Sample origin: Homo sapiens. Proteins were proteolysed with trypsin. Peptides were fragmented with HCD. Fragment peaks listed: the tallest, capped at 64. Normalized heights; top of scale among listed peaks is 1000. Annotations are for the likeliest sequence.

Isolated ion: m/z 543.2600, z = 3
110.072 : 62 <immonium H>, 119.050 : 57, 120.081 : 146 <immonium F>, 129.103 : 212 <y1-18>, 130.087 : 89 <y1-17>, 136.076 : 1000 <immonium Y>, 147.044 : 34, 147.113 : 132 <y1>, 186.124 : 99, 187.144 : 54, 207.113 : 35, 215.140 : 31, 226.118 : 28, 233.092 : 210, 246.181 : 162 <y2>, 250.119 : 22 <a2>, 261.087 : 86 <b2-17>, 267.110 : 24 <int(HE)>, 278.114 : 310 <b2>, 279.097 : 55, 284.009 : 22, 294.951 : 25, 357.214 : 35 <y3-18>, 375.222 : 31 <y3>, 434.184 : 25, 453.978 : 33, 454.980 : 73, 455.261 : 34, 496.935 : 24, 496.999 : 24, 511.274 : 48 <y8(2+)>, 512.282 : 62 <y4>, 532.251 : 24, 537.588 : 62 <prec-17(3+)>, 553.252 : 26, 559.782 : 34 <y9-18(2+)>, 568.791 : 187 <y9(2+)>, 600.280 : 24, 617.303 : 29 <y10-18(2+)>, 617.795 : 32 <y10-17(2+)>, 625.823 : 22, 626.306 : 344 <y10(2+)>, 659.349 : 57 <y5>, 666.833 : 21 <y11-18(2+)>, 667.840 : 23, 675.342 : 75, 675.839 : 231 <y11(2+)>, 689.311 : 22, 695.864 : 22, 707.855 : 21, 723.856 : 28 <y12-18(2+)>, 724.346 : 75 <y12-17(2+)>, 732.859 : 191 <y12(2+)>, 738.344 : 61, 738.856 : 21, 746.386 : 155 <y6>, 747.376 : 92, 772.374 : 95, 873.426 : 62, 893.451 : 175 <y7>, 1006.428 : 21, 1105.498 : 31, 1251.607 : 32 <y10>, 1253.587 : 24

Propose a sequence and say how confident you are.
#1 YNVN(+0.98)DKFSFHEVK (prob. 90%)